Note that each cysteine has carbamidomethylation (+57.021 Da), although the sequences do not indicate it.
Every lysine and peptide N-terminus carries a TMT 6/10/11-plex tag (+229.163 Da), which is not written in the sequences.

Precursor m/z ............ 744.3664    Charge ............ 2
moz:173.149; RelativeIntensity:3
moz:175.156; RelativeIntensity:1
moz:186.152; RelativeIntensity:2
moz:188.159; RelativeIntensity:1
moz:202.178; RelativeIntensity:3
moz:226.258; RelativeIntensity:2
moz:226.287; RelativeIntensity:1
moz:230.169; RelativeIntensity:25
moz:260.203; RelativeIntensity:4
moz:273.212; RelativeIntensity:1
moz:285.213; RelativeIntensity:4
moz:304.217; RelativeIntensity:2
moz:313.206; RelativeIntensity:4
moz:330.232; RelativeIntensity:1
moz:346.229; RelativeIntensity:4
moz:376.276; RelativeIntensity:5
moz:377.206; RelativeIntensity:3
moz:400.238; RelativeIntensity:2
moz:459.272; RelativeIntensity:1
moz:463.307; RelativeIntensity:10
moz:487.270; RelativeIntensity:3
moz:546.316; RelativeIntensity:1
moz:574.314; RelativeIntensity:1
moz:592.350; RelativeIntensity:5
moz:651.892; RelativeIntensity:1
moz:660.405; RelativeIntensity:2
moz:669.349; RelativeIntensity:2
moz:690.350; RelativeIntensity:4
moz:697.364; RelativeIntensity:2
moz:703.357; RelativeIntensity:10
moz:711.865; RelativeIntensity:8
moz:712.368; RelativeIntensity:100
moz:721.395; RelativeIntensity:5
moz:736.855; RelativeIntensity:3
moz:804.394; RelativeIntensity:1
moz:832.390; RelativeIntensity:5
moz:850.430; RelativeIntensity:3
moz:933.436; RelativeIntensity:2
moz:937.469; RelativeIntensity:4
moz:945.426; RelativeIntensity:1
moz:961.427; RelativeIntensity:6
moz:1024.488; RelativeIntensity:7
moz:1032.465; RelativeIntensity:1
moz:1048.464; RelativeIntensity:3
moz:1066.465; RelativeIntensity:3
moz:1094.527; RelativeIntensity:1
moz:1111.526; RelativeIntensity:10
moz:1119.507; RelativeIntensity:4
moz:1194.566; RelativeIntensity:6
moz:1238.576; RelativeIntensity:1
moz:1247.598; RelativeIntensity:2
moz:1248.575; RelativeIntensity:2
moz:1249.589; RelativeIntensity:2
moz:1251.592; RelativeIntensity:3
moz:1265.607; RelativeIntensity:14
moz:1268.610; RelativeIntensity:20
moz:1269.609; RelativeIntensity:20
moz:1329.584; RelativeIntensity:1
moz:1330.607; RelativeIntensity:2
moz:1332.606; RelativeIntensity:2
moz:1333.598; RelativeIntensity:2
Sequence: M(ox)SSSEEESK
Certainty: high
Competing matches: -
Elemental formula: C54[13C]8H104N12[15N]2O25S
Cleavages seen: 8 of 8
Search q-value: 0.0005
Organism: Homo sapiens
Observed mass: 1486.718 Da
Marked peaks: 230.169 [whole tag]; 376.276 [y1]; 377.206 [b1]; 400.238 [b2-CH4SO]; 463.307 [y2]; 487.270 [b3-CH4SO]; 592.350 [y3]; 712.368 [prec-CH4SO++]; 721.395 [y4]; 832.390 [b6-CH4SO]; 850.430 [y5]; 937.469 [y6]; 961.427 [b7-CH4SO]; 1024.488 [y7]; 1048.464 [b8-CH4SO]; 1111.526 [y8]

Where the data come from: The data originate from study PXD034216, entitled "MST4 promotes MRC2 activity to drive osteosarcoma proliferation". Organism(s): Homo sapiens. The sample: strain: SaOS-2; material: osteosarcoma cells; tmt mix: MST4 overexpression and empty vector control, three replicates each. enzyme=trypsin. Instrument: Orbitrap Fusion (fragmentation by HCD).